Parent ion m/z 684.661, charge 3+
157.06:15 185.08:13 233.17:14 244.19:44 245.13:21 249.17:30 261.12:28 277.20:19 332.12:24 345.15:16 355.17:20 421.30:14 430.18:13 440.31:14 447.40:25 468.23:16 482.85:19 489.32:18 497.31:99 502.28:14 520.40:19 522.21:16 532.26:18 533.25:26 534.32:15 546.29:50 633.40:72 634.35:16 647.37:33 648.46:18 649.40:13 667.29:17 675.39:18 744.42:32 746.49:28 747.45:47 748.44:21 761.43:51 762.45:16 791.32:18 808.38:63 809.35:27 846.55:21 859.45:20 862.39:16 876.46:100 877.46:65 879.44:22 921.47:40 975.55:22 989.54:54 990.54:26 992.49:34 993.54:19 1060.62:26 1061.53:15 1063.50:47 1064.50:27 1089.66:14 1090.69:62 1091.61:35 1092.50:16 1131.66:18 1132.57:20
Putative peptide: MKNDN[Deamidated]GFIAALDQSGGSTPK
Probability correct: 75%
Other candidates: MKN[Deamidated]DNGFIAALDQSGGSTPK, 15%
Localization is not certain.
Observed mass: 2050.961 Da
Ion assignments for the first candidate: 244.19 y2; 345.15 y3; 489.32 y5; 546.29 y6; 633.40 y7; 761.43 y8; 876.46 y9; 989.54 y10; 1060.62 y11; 1131.66 y12; 808.38 b7; 921.47 b8; 992.49 b9; 1063.50 b10; 532.26 b10^2; 744.42 y8-NH3; 859.45 y9-NH3; 791.32 b7-NH3; 634.35 y7 iso1; 762.45 y8 iso1; 809.35 b7 iso1; 877.46 y9 iso1; 990.54 y10 iso1; 993.54 b9 iso1; 1061.53 y11 iso1; 1064.50 b10 iso1

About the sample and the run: Conditions of this sample: organism: enrichment culture (Acetobacterium wieringae and Comamonas sp.); material: cells; medium: H2/bicarbonate minimal medium; treatment: isoprene; time: 10 days. Digestion was done with trypsin. These are HCD spectra acquired on Orbitrap Fusion Lumos. Low-resolution MS/MS; allow 0.5 m/z on fragment masses.